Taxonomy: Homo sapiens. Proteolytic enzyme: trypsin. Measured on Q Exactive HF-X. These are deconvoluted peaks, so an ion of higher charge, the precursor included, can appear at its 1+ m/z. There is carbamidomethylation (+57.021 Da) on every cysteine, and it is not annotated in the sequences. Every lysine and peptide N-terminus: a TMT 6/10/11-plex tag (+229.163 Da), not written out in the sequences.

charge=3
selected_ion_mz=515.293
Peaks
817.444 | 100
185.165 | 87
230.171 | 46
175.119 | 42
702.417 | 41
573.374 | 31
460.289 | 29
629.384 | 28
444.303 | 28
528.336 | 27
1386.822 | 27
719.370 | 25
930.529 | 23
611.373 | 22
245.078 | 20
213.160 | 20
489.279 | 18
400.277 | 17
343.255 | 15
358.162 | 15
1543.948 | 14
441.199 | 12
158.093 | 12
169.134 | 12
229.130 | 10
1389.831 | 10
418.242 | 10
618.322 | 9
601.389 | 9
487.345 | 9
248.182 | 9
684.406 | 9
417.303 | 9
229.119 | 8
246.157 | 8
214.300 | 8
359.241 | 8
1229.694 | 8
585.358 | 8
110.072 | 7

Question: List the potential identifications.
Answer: LGQTPVTEAVSGR, 99%

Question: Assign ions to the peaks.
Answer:
230.171 → tag ion
175.119 → y1
629.384 → b4
528.336 → b3
719.370 → y7
611.373 → b4-H2O
489.279 → y5
400.277 → b2
343.255 → b1
158.093 → y1-NH3
418.242 → y4
618.322 → y6
601.389 → a4

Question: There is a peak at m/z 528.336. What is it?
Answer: The peak at m/z 528.336 belongs to b3, i.e. the first 3 residues (LGQ), charge 1+.

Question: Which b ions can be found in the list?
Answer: b1, b2, b3 and b4.

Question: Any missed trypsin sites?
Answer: None present.